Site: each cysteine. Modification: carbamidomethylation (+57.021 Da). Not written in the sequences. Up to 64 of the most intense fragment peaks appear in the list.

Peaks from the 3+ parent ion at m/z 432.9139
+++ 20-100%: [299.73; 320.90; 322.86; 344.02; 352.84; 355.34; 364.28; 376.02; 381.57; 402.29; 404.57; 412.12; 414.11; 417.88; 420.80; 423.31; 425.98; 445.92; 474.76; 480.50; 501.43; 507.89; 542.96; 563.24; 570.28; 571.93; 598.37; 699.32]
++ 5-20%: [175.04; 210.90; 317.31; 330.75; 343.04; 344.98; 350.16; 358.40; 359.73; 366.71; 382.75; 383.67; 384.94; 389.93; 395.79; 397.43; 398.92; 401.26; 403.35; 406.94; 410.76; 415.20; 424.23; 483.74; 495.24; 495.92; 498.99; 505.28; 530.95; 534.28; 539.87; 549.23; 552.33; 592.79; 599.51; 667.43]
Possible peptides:
- GPKGTEEPVKVR - secure, 99%
Precursor mass error: +0.1 ppm; From protein: Filamin-C (Flnc, Q8VHX6); Protein positions: 516-527; Precursor neutral mass: 1295.720 Da
Fragment ions:
- 175.04: y1
- 402.29: y3
- 501.43: y4
- 598.37: y5
- 299.73: y5(2+)
- 364.28: y6(2+)
- 507.89: y9(2+)
- 571.93: y10(2+)
- 381.57: y10(3+)
- 414.11: y11(3+)
- 570.28: b6
- 699.32: b7
- 350.16: b7(2+)
- 398.92: b8(2+)
- 403.35: y3 M+1
- 599.51: y5 M+1

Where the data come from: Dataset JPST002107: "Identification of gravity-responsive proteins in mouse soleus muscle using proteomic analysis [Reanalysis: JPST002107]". In terms of species, the sample is from Mus musculus. The sample: strain: C57BL/6J; material: soleus muscle; treatment: hypergravity. Protease: trypsin. Instrument used: LTQ Orbitrap Elite. The fragment scans are low resolution (about ±0.5 m/z).